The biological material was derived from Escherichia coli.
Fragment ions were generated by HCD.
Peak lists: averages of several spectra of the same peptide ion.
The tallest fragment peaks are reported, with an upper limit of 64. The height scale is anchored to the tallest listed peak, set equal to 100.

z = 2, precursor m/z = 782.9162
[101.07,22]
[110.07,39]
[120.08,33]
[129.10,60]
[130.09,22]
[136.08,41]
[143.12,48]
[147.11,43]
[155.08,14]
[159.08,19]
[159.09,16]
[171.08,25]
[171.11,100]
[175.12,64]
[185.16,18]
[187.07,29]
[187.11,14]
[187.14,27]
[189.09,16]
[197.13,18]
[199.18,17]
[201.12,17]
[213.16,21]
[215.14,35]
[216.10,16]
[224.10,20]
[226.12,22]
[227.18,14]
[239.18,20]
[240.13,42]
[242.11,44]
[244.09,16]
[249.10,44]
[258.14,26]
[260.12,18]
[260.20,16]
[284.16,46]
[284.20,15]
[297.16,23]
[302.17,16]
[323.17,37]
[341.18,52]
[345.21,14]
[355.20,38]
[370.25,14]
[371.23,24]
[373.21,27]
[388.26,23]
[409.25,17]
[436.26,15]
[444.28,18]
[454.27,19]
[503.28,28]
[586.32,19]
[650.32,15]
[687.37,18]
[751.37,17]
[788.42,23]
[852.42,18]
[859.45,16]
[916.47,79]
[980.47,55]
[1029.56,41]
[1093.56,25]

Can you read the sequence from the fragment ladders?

In neutral form, the 2+ precursor at m/z 782.9162 has a mass of 1563.818 Da.

y ladder from the C-terminus, baseline water + proton = 19.018:
y1 147.11: +128.09 = K
y2 260.20: +113.09 = L/I
y3 388.26: +128.06 = Q
y4 503.28: +115.02 = D
y5 650.32: +147.04 = M(+15.99)
y6 751.37: +101.05 = T
y7 852.42: +101.05 = T
y ion 980.47: +128.05 = a mass that would fit Q, or A + G
y ion 1093.56: +113.09 = L/I
Last y ion to whole peptide (MH+): 471.27 = an unresolved gap

For the b series, read from the N-terminus and start from a proton (1.007):
b2 171.11: +170.10 = a mass that would fit A + V, or G + L/I
b3 258.14: +87.03 = S

Between the cleavages of b 258.14 and y 1093.56, by the precursor mass: 214.13 = a mass that would fit L/I + T

That gives (170.10 Da)S(214.13 Da)L(128.05 Da)TTM(+15.99)DQLK; these steps do not settle the rest. Read L as L or I.

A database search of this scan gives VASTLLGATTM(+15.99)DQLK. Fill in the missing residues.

VA accounts for the 170.10 gap (calc. 170.106).
TL accounts for the 214.13 gap (calc. 214.132).
GA accounts for the 128.05 gap (calc. 128.059).
Its calculated mass is 1563.818 Da, and the precursor gives 1563.818.

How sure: 99%
Annotation:
mz,ion
171.11,b2
916.47,y9-CH4SO
129.10,y1-H2O
980.47,y9
341.18,b4-H2O
143.12,a2
284.16,STL-H2O internal
242.11,AST-H2O internal
147.11,y1
240.13,b3-H2O
1029.56,y10-CH4SO
503.28,y4
373.21,ASTL internal
258.14,b3
1093.56,y10
371.23,y3-NH3
788.42,y7-CH4SO
388.26,y3
130.09,y1-NH3
101.07,immonium Q
586.32,y5-CH4SO
454.27,b5-H2O
260.12,AST internal
852.42,y7
687.37,y6-CH4SO
751.37,y6
302.17,STL internal
859.45,y8-CH4SO
260.20,y2
650.32,y5
284.20,LLG internal
370.25,y3-H2O